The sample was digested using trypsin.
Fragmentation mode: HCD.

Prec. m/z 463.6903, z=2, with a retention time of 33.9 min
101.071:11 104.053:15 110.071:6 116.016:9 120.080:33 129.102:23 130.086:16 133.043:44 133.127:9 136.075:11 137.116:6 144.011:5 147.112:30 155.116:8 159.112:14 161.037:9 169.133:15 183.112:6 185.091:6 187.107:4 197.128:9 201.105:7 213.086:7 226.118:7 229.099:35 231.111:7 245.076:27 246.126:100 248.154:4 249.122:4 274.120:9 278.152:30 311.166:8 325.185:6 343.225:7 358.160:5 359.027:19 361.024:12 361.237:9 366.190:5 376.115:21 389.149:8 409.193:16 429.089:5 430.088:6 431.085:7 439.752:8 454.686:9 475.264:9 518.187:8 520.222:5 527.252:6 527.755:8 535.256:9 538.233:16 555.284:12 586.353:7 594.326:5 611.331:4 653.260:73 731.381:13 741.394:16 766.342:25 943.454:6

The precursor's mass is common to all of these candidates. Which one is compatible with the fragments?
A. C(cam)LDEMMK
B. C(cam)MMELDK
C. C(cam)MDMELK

Option A. The number of matched b and y ions is 9 for A, 2 for B and 2 for C.

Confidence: confident, 99%
Annotated peaks:
- 147.112: y1
- 278.152: y2
- 409.193: y3
- 538.233: y4
- 653.260: y5
- 766.342: y6
- 274.120: b2
- 389.149: b3
- 518.187: b4
- 129.102: y1-H2O
- 130.086: y1-NH3
- 520.222: y4-H2O
- 133.043: a1
- 246.126: a2
- 454.686: prec-H2O²⁺
- 245.076: int. DE
- 358.160: int. LDE
- 376.115: int. DEM
- 104.053: immonium M